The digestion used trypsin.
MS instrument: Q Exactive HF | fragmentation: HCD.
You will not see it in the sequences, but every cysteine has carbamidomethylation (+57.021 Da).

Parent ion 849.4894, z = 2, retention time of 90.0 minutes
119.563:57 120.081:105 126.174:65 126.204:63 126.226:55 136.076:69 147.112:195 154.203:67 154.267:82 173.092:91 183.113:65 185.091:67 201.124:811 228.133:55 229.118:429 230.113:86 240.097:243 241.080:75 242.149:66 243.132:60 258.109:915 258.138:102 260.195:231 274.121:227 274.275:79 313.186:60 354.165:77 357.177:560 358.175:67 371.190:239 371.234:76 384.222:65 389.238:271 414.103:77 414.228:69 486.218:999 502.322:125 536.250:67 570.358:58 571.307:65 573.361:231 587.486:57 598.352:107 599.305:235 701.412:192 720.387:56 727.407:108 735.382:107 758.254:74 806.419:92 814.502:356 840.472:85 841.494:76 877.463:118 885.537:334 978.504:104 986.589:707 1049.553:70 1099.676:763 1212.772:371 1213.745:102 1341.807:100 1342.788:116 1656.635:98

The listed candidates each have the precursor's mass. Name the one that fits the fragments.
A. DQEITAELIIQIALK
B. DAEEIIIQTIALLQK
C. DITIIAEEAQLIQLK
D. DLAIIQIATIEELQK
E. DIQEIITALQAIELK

(E)
Count the b and y ions that match: 4 for A, 1 for B, 3 for C, 2 for D and 16 for E.

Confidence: confident, 99%
What each peak is: 147.112 (y1); 173.092 (internal TA); 201.124 (a2); 229.118 (b2); 230.113 (internal QE-CO); 240.097 (internal QE-H2O); 242.149 (internal IQ); 243.132 (internal EI); 258.109 (internal QE); 260.195 (y2); 313.186 (internal ALQ); 357.177 (b3); 371.190 (internal IQE); 371.234 (y3-H2O); 384.222 (internal ALQA); 389.238 (y3); 486.218 (b4); 502.322 (y4); 571.307 (a5); 573.361 (y5); 599.305 (b5); 701.412 (y6); 814.502 (y7); 840.472 (prec-H2O++); 885.537 (y8); 986.589 (y9); 1099.676 (y10); 1212.772 (y11); 1341.807 (y12)
Likely interfering peptide: LCYVALDFEQEMATAAASTSLEK/3 at m/z 850.07, with 274.121 (b2); 536.250 (b4); 735.382 (y7); 806.419 (y8); 877.463 (y9); 978.504 (y10)